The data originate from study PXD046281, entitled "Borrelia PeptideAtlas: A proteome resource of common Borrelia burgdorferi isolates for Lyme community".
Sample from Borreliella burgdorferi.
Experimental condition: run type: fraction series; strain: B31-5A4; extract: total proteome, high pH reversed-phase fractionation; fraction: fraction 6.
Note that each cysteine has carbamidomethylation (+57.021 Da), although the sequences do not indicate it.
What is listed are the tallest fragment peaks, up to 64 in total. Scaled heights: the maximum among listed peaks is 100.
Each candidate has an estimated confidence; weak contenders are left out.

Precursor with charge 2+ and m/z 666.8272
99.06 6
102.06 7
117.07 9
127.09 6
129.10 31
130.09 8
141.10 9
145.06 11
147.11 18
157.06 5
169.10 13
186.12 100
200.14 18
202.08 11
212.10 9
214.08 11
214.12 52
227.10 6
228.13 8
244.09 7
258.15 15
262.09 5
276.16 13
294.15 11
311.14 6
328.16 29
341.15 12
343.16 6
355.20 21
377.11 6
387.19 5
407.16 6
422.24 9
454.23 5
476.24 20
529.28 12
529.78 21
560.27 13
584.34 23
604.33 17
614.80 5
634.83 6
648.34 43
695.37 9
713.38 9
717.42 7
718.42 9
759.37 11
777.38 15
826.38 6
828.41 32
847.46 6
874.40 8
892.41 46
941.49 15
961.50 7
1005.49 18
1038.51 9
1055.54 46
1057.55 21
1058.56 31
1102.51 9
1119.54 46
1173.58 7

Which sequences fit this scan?
NVNIDEPEKM[Oxidation]K (confident)

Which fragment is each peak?
147.11: y1 | 294.15: y2 | 422.24: y3 | 648.34: y5 | 777.38: y6 | 892.41: y7 | 1005.49: y8 | 1119.54: y9 | 560.27: y9^2 | 214.12: b2 | 328.16: b3 | 129.10: y1-18 | 130.09: y1-17 | 584.34: y5-64 | 713.38: y6-64 | 759.37: y6-18 | 828.41: y7-64 | 874.40: y7-18 | 941.49: y8-64 | 1055.54: y9-64 | 1102.51: y9-17 | 311.14: b3-17 | 186.12: a2 | 634.83: precursor-64^2 | 200.14: int NI-28 | 227.10: int EP | 228.13: int NI | 258.15: int EK | 343.16: int NID | 355.20: int PEK | 102.06: imm(E)